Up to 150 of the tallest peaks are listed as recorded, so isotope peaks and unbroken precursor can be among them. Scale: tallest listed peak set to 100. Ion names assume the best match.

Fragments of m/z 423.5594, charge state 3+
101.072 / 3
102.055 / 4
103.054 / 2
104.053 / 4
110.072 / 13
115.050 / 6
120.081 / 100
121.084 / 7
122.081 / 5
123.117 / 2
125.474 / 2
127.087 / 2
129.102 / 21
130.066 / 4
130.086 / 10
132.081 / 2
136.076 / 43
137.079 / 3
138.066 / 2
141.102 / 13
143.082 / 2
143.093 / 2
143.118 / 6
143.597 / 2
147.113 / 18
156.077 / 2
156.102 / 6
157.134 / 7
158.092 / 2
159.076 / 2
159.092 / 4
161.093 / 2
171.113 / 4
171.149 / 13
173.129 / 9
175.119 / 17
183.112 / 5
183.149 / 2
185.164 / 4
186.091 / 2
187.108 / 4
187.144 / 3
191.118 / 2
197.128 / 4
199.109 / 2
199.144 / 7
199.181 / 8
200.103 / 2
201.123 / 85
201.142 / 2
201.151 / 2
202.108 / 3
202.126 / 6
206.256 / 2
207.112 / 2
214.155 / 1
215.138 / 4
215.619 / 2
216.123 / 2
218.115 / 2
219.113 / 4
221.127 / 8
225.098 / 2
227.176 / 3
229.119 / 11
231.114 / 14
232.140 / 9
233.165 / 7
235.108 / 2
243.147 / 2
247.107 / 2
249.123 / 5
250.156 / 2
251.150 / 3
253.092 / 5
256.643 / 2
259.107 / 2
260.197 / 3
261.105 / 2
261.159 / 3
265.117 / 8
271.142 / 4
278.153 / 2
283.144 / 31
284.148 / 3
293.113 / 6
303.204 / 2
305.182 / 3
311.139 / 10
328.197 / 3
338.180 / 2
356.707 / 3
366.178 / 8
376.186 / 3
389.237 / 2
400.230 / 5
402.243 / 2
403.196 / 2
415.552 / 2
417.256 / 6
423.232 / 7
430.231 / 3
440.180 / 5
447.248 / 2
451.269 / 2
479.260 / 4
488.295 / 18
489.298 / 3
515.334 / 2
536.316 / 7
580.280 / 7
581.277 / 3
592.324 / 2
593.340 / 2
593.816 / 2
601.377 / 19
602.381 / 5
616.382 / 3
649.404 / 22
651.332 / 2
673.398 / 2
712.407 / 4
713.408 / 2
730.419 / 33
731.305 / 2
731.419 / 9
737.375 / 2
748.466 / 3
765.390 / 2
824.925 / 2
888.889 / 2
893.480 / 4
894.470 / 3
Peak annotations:
immonium F: 120.08
a2: 201.12
immonium Y: 136.08
y5: 730.42
internal FY-CO: 283.14
y4: 601.38
y3: 488.30
y1: 175.12
b2: 229.12
internal FY: 311.14
y5 13C: 731.42
internal YE-CO: 265.12
internal IF-CO: 233.17
immonium F 13C: 121.08
y2: 417.26
internal YE: 293.11
y2-NH3: 400.23
y4 13C: 602.38
internal FYE: 440.18
immonium E: 102.06
y6: 893.48
y5-H2O: 712.41
y3 13C: 489.30
internal FY-CO 13C: 284.15
internal IF: 261.16
b3: 376.19
immonium Y 13C: 137.08
y5-H2O++: 356.71
y6++: 447.25
y5-H2O 13C: 713.41
y1-NH3: 158.09
Top hit: DIFYEIAK[+114.0429]R
Confidence: high, 99%
Modified residues: a diglycine remnant of ubiquitin on K8
Precursor mass error: +0.2 ppm
Bond coverage: 7 of 8
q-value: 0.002
Measured neutral mass: 1267.656 Da

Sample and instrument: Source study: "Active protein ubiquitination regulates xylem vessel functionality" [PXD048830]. The sample was sourced from Arabidopsis thaliana. Sample conditions: material: seedling; treatment: dexamethasone (DEX); dose: 10 uM; time: 6 h; medium: Murashige and Skoog medium; extract: ubiquitin remnant (K-ε-GG) peptide immunoprecipitation. Protein cleavage by trypsin. Setup: Q Exactive Plus, HCD.